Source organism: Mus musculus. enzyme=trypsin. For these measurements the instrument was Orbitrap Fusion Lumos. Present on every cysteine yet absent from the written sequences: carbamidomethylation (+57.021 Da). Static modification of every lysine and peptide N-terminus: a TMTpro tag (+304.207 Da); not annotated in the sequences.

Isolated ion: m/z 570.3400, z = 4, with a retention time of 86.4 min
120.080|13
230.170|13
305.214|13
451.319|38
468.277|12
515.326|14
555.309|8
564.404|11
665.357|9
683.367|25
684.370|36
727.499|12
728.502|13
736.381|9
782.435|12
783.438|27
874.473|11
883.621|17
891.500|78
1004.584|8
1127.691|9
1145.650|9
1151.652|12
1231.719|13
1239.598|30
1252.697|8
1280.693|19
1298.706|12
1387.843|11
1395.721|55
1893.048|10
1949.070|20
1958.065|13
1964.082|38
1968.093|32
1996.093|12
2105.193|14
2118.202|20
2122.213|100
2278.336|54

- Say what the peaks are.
  120.080 (F immonium) | 305.214 (tag ion) | 451.319 (y1) | 515.326 (b2-NH3) | 874.473 (b5-NH3) | 883.621 (y2) | 891.500 (b5) | 1004.584 (b6) | 1127.691 (y4) | 1151.652 (b7) | 1252.697 (a8) | 1280.693 (b8) | 1387.843 (y6) | 1395.721 (b9) | 2278.336 (precursor)

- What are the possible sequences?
  RAPFDLFEN[+0.9840]KK [confident]

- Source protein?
  Heat shock protein HSP 90-beta (Hsp90ab1, P11499), residues 338 to 348.

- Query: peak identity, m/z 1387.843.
  The ion y6 gives the peak at m/z 1387.843; it corresponds to the last 6 residues (LFENKK), charge 1+.

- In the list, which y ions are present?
  y1, y2, y4 and y6.

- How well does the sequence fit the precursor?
  The calculated m/z is 570.3398, so the error is +0.3 ppm.